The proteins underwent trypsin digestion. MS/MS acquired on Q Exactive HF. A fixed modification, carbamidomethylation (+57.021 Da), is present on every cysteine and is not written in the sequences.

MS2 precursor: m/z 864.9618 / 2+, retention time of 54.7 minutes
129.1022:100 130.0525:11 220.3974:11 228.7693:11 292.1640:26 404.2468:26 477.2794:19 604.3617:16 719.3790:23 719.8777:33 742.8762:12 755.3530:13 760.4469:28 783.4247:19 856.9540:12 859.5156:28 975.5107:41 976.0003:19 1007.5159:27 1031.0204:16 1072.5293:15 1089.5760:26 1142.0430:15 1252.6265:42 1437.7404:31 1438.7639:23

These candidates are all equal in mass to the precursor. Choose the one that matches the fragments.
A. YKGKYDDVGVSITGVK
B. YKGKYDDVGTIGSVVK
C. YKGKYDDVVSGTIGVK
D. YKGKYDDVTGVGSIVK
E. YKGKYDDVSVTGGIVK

Choice A (YKGKYDDVGVSITGVK).

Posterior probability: 99%
Identified fragments:
ion	m/z
y1-H2O	129.1022
b2	292.1640
y4	404.2468
b4	477.2794
y6	604.3617
y14^2	719.3790
y14^2 13C	719.8777
y8	760.4469
y15^2	783.4247
y9	859.5156
y11-NH3	1072.5293
y11	1089.5760
y12	1252.6265
y14	1437.7404